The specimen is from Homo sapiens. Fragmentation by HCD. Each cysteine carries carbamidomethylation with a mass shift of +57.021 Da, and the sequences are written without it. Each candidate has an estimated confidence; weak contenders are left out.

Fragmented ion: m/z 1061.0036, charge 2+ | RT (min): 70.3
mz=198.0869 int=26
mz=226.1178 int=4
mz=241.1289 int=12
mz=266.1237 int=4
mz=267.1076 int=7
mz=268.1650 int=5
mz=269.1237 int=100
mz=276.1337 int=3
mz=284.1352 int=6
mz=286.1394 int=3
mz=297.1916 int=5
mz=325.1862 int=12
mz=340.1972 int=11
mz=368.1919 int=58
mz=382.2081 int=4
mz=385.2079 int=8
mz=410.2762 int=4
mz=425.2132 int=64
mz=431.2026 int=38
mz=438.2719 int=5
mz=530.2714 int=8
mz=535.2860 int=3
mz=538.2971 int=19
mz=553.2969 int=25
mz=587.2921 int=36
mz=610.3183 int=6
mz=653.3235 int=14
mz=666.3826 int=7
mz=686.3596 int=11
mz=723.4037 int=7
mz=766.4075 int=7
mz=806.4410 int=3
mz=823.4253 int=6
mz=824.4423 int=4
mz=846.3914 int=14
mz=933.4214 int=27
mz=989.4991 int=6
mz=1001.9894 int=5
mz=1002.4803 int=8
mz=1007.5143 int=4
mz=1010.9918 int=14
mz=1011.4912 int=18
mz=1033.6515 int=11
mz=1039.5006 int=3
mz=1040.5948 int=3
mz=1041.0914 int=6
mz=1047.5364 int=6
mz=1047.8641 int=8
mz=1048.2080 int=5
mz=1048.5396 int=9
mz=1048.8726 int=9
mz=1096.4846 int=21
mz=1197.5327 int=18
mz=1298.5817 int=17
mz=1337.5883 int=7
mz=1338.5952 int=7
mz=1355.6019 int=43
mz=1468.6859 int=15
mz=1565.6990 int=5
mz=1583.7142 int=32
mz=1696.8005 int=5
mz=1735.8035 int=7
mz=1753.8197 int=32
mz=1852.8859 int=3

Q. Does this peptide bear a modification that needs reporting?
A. Yes. To be listed: carbamylation on the N-terminus.

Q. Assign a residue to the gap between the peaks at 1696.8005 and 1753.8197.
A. Difference 57.0192, in line with glycine (G) (residue mass 57.0215).

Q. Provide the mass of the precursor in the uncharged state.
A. 2119.993 Da, i.e. (m/z − 1.00728) × 2.

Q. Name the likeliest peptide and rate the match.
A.
1) (+43.01)-GPAVGIDLGTTYSCVGVFQH (very high, 99%)

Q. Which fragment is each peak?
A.
284.1352	y2
431.2026	y3
530.2714	y4
587.2921	y5
686.3596	y6
846.3914	y7
933.4214	y8
1096.4846	y9
1197.5327	y10
1298.5817	y11
1355.6019	y12
1468.6859	y13
1583.7142	y14
1696.8005	y15
1753.8197	y16
1852.8859	y17
1010.9918	y19²⁺
198.0869	b2
269.1237	b3
368.1919	b4
425.2132	b5
538.2971	b6
653.3235	b7
766.4075	b8
823.4253	b9
266.1237	y2-H2O
267.1076	y2-NH3
1337.5883	y12-H2O
1565.6990	y14-H2O
1735.8035	y16-H2O
1001.9894	y19-H2O²⁺
1002.4803	y19-NH3²⁺
1007.5143	b11-H2O
241.1289	a3
340.1972	a4
268.1650	internal PAV
276.1337	internal FQ
286.1394	internal GID
325.1862	internal PAVG
385.2079	internal VGID
438.2719	internal PAVGI
553.2969	internal PAVGID
1011.4912	y19²⁺ isotope
1338.5952	y12-H2O isotope

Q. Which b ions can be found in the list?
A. b2, b3, b4, b5, b6, b7, b8 and b9.

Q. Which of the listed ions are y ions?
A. y2, y3, y4, y5, y6, y7, y8, y9, y10, y11, y12, y13, y14, y15, y16, y17 and y19.